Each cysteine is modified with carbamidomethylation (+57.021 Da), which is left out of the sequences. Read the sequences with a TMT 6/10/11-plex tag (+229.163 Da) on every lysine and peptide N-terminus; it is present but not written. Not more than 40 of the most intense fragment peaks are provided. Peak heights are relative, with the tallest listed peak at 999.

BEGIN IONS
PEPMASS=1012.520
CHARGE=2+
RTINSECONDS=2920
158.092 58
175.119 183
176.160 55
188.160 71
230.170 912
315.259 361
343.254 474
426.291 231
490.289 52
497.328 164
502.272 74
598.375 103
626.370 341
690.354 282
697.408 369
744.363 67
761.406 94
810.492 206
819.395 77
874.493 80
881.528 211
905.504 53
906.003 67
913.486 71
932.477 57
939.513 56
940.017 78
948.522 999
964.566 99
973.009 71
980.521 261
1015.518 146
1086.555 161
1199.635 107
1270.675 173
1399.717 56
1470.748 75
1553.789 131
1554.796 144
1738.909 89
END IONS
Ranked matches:
  LM(ox)AEALAM(ox)IESTQQAR (prob. 99%)
Modifications: oxidation on M2 and oxidation on M8 | Molecular formula: C81[13C]4H147N22[15N]O29S2 | Calculated monoisotopic mass: 2023.0281 Da | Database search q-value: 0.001 | Precursor neutral mass: 2023.025 Da
Marked peaks: 158.09 y1-NH3, 175.12 y1, 230.17 whole tag, 315.26 a1, 343.25 b1, 426.29 b2-CH4SO, 490.29 b2, 497.33 b3-CH4SO, 502.27 y4, 626.37 b4-CH4SO, 690.35 y6, 697.41 b5-CH4SO, 761.41 b5, 810.49 b6-CH4SO, 819.40 y7, 874.49 b6, 881.53 b7-CH4SO, 932.48 y8, 980.52 p-CH4SO²⁺, 1015.52 y9-CH4SO, 1086.56 y10-CH4SO, 1199.64 y11-CH4SO, 1270.68 y12-CH4SO, 1399.72 y13-CH4SO, 1470.75 y14-CH4SO

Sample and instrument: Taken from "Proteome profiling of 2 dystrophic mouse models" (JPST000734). organism=Mus musculus. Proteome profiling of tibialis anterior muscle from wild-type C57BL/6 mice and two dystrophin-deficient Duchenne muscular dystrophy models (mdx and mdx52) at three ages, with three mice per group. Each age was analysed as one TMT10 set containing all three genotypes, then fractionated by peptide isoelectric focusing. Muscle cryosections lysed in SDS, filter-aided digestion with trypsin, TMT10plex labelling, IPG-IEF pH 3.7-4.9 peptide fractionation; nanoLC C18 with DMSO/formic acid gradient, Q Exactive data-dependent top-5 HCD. Sample conditions: strain: C57BL/6 background; material: tibialis anterior muscle; health: mixed: healthy and Duchenne muscular dystrophy models; multiplexed genotypes: wild type, mdx, mdx52 (3 mice each); fraction: IEF fraction 50. The peptides come from proteins digested with trypsin. Recorded with HCD fragmentation (instrument: Q Exactive).